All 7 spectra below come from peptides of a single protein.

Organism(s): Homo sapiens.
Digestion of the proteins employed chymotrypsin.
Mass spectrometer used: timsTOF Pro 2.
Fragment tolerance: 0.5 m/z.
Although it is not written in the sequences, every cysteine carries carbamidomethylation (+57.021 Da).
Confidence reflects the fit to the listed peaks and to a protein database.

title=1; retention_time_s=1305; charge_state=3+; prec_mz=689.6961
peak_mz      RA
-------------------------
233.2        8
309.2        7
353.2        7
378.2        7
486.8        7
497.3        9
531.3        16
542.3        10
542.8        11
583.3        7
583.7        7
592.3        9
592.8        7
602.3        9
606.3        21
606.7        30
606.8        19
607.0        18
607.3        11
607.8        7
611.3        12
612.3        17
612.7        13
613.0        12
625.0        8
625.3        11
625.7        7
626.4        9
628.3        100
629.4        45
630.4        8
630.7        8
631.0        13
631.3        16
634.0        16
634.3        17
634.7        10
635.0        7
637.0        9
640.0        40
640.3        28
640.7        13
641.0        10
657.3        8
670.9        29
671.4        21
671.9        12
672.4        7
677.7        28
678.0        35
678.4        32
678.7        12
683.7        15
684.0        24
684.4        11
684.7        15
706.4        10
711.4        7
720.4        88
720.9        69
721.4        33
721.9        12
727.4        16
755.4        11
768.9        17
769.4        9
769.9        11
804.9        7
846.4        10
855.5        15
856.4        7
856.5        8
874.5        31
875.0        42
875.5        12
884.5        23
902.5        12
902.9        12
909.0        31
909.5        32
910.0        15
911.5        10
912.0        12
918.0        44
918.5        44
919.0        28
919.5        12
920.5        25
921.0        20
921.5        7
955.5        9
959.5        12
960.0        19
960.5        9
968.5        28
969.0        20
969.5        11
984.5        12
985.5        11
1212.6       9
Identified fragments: 233.2 -> y2; 378.2 -> b7++; 531.3 -> y5; 542.3 -> b10++; 592.3 -> y11++; 606.7 -> b11++; 611.3 -> y6-NH3; 628.3 -> y6; 629.4 -> y6 iso1; 670.9 -> b12++; 711.4 -> b13-H2O++; 720.4 -> b13++; 727.4 -> y7; 755.4 -> b7; 768.9 -> b14++; 855.5 -> y8; 856.4 -> y8 iso1; 874.5 -> b16++; 884.5 -> b8; 909.0 -> b17-H2O++; 918.5 -> b17++; 920.5 -> y17++; 955.5 -> b9; 968.5 -> b18++; 984.5 -> y9 or y18++; 1212.6 -> b11
Putative peptide: VKPVAMEEAQEKVPPNSTL
Reliability: firm, 99%
Other candidates: none

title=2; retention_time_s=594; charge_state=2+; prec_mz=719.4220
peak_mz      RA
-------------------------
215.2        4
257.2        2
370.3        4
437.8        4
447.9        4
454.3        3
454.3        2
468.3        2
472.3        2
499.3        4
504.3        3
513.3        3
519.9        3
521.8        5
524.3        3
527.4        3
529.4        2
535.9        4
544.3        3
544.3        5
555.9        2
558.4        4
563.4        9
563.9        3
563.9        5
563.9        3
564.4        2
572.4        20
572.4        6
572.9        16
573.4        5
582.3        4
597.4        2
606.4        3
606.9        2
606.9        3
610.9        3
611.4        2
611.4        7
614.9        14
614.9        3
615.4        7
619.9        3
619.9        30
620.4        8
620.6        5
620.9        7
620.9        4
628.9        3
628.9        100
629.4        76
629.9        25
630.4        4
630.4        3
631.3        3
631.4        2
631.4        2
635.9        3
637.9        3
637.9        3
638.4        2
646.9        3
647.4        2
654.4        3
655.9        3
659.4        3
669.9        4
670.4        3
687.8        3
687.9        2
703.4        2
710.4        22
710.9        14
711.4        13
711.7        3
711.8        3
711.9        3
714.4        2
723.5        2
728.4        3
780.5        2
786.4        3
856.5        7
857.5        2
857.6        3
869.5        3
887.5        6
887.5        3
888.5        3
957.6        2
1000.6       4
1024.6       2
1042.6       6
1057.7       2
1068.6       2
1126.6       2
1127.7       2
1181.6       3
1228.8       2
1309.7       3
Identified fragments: 257.2 -> b2; 370.3 -> b3; 563.4 -> b10-H2O++; 572.4 -> b10++; 582.3 -> y5; 619.9 -> b11-H2O++; 628.9 -> b11++; 728.4 -> b6; 856.5 -> b7; 857.5 -> b7 iso1; 1024.6 -> b9-H2O; 1042.6 -> b9; 1181.6 -> y10; 1309.7 -> y11
Putative peptide: KKISRDKSVTIY
Reliability: firm, 99%
Other candidates: none

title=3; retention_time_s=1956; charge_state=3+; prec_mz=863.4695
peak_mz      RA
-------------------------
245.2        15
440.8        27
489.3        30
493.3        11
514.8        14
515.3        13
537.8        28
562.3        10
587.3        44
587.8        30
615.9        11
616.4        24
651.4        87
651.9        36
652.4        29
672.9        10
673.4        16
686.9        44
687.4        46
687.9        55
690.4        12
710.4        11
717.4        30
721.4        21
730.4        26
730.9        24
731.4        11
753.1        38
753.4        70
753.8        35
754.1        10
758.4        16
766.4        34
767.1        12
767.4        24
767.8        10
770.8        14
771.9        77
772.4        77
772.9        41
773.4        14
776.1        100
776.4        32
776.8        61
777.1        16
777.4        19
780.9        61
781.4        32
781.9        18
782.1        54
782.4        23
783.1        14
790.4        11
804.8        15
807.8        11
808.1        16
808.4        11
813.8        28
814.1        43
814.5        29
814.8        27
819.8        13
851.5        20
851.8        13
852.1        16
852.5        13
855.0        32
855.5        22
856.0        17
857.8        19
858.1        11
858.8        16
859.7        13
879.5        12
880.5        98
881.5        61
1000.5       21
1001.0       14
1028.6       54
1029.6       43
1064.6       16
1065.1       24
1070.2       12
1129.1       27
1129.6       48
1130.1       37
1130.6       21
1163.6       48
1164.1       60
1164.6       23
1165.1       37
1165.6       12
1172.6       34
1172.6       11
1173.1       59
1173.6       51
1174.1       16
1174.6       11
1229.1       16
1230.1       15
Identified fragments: 245.2 -> y2; 440.8 -> b7++; 489.3 -> b8++; 514.8 -> y9++; 537.8 -> b9++; 587.3 -> b10++; 615.9 -> b11++; 651.4 -> b12++; 686.9 -> b13++; 717.4 -> b6; 721.4 -> b14-H2O++; 730.4 -> b14++; 753.4 -> b21+++; 758.4 -> y15++; 780.9 -> b15++; 855.0 -> y17++; 857.8 -> precursor-H2O+++; 880.5 -> b7; 881.5 -> b7 iso1; 1000.5 -> b19++; 1028.6 -> y9; 1029.6 -> y9 iso1; 1065.1 -> b20++; 1129.1 -> b21++; 1129.6 -> y10; 1173.1 -> b22++; 1173.6 -> b10; 1229.1 -> b23++
Putative peptide: FSRVQVYPPVGAASTPTKLQESLL
Reliability: firm, 99%
Other candidates: none

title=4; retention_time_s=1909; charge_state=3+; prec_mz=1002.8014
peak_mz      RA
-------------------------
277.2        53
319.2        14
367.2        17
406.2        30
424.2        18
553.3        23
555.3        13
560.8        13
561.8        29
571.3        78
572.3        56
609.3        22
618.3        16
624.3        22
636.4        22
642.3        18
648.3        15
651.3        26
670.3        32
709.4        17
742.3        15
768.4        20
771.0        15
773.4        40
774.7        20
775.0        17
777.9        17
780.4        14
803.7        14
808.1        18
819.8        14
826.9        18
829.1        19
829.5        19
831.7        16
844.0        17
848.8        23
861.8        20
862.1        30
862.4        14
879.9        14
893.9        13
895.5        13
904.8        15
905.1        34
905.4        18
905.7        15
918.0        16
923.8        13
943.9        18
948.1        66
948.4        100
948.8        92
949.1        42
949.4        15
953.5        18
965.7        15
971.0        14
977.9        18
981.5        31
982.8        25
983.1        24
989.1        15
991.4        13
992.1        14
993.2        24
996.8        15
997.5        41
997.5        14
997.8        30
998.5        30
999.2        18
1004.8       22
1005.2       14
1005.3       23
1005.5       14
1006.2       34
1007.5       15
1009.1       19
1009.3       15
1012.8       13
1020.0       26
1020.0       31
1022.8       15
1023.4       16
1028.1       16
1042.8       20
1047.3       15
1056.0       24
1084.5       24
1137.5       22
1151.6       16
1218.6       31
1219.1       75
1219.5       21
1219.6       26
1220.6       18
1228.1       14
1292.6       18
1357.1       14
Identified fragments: 424.2 -> y3; 553.3 -> y4-H2O; 560.8 -> b9++; 571.3 -> y4; 609.3 -> b10++; 651.3 -> b5; 670.3 -> y5; 773.4 -> b13++; 895.5 -> y15++; 905.1 -> b23+++; 943.9 -> y16++; 948.1 -> b24+++; 1005.5 -> b8; 1020.0 -> b17++; 1219.1 -> b21++
Putative peptide: RLM[Oxidation]HPQPEDPAKESYQDANLVFEEF
Reliability: firm, 98%
Other candidates: none

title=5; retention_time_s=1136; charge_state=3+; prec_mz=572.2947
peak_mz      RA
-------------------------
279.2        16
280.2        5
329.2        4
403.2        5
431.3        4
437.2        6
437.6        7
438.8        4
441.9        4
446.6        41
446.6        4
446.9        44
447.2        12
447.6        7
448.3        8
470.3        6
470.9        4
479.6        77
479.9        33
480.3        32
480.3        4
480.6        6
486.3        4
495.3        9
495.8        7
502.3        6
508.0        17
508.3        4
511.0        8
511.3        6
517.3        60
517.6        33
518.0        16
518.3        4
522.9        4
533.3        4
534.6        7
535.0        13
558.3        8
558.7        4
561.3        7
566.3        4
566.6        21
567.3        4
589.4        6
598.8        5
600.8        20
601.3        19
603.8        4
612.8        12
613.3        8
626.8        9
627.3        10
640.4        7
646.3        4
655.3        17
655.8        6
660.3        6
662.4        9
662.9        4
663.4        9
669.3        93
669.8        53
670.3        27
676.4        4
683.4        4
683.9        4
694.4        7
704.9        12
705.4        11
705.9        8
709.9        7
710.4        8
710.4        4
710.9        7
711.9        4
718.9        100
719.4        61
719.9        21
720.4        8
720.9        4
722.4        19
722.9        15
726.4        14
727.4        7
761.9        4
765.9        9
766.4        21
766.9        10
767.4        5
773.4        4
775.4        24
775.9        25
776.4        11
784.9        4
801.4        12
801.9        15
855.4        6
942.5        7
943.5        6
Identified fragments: 279.2 -> y2; 329.2 -> b4; 446.9 -> b13+++; 479.6 -> b14+++; 495.3 -> b10++; 517.3 -> b15+++; 535.0 -> b11-H2O++ or y15+++; 558.3 -> b6; 566.6 -> precursor-H2O+++; 600.8 -> b12++; 627.3 -> b7-H2O; 669.3 -> b13++; 718.9 -> b14++; 722.4 -> y13++; 726.4 -> y6; 727.4 -> y6 iso1; 765.9 -> y14++; 773.4 -> b8; 775.4 -> b15++; 801.4 -> y15++; 855.4 -> y7; 942.5 -> y8
Putative peptide: [Acetyl]-AASGKTSKSEPNHVIF
Reliability: firm, 99%
Other candidates: none

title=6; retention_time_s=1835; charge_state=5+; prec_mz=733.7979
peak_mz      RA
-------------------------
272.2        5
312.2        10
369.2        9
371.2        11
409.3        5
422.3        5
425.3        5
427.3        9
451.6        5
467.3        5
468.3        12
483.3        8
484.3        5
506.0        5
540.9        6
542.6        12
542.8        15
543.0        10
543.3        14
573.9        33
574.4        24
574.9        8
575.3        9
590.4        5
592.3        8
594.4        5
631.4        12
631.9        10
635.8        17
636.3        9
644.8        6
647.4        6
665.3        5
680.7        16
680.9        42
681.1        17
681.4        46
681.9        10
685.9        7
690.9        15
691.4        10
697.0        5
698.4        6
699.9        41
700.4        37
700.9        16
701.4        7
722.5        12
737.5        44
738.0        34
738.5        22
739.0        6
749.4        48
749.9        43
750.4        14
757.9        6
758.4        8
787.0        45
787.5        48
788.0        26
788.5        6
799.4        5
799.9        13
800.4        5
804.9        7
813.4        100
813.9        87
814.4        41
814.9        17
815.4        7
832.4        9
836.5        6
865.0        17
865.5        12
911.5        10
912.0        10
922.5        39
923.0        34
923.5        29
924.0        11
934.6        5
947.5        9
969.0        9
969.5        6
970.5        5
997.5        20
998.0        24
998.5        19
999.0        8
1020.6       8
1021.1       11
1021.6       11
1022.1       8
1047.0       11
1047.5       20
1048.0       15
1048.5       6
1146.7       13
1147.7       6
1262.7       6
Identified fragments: 409.3 -> y3; 542.8 -> b9++; 573.9 -> y10++; 592.3 -> b10++; 594.4 -> y5; 631.4 -> y11++; 635.8 -> b11++; 680.9 -> y19+++ or y12++; 699.9 -> b12++; 722.5 -> y6; 737.5 -> y13++; 749.4 -> b13++; 787.0 -> y14++; 813.4 -> b14++; 832.4 -> b7; 836.5 -> y15++; 865.0 -> y16++; 911.5 -> b16++ or b25+++; 922.5 -> y17++; 934.6 -> y8; 947.5 -> b8; 969.0 -> b17++; 998.0 -> b18++; 1021.1 -> y19++; 1047.5 -> b19++; 1146.7 -> y10; 1147.7 -> y10 iso1
Putative peptide: LGNRDYIDHVSQVQPVDGVVLVDPDLVKGKKVY
Reliability: firm, 99%
Other candidates: none

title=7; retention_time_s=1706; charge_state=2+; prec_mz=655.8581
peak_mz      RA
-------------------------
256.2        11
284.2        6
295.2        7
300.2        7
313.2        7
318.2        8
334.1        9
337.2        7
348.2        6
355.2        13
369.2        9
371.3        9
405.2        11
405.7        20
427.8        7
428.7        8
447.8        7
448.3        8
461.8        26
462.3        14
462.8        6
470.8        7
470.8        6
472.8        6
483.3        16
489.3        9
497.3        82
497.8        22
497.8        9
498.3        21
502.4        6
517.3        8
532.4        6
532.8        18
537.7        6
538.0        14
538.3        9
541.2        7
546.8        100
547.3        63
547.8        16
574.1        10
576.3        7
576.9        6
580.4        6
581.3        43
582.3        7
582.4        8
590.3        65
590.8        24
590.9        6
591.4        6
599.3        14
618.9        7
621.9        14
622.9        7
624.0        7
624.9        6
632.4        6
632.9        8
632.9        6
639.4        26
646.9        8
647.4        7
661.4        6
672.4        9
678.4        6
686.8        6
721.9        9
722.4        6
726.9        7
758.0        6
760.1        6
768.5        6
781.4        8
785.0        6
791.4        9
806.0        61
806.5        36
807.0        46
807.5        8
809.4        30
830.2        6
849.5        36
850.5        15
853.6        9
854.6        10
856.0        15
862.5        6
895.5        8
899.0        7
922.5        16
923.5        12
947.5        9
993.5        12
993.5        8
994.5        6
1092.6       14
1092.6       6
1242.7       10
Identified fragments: 300.2 -> y3-H2O; 318.2 -> y3; 334.1 -> b3; 371.3 -> y4-H2O; 405.2 -> b7++; 461.8 -> b8++; 462.3 -> b4; 497.3 -> b9++; 502.4 -> y5; 541.2 -> b5-H2O; 546.8 -> y10++ or b10++; 581.3 -> y11-H2O++ or b11-H2O++; 590.3 -> y11++ or b11++; 639.4 -> y6; 646.9 -> precursor-H2O++; 672.4 -> b6; 781.4 -> a7; 791.4 -> b7-H2O; 809.4 -> b7; 849.5 -> y8; 850.5 -> y8 iso1; 922.5 -> b8; 923.5 -> b8 iso1; 993.5 -> b9; 1092.6 -> b10 or y10
Putative peptide: MSDKPLHLAVSL
Reliability: firm, 99%
Other candidates: none

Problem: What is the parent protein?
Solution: S-arrestin (SAG, P10523).

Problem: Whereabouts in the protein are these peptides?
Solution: AASGKTSKSEPNHVIF (2-17), KKISRDKSVTIY (18-29), LGNRDYIDHVSQVQPVDGVVLVDPDLVKGKKVY (30-62), FSRVQVYPPVGAASTPTKLQESLL (89-112), MSDKPLHLAVSL (202-213), VKPVAMEEAQEKVPPNSTL (260-278), RLMHPQPEDPAKESYQDANLVFEEF (358-382).

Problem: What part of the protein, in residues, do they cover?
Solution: 141 out of 405 residues (35%).